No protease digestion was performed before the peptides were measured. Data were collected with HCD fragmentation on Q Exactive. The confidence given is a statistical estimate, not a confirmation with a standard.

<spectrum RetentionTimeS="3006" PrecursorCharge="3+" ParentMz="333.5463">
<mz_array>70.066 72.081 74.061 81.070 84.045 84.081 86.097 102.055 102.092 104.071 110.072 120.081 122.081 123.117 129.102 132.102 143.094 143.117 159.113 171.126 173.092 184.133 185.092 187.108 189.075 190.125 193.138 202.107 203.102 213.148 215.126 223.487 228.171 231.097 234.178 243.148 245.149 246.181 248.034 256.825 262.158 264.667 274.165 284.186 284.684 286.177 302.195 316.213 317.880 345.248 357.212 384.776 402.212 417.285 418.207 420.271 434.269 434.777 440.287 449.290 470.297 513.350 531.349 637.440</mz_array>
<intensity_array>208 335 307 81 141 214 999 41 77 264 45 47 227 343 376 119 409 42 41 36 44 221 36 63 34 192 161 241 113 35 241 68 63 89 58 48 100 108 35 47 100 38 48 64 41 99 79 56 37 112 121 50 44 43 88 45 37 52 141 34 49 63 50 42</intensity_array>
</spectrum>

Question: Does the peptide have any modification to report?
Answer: No modification to report.

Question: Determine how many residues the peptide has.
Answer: It contains 9 residues.

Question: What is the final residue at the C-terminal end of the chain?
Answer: Leucine or isoleucine, written L/I.

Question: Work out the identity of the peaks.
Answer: 70.066 (immonium P), 74.061 (a1), 84.045 (immonium E-H2O), 84.081 (immonium K-NH3), 86.097 (immonium L/I), 102.055 (immonium E), 132.102 (y1), 203.102 (a2), 231.097 (b2), 286.177 (y3), 384.776 (y7^2), 434.269 (b8^2), 440.287 (y8-H2O^2), 449.290 (y8^2)

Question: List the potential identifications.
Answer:
1) TEIKKIPGI 98%

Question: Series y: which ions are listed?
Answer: y1, y3, y7 and y8.

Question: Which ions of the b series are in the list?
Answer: b2 and b8.

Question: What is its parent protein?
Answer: GMP synthase [glutamine-hydrolyzing] (GMPS, P49915), residues 667 to 675.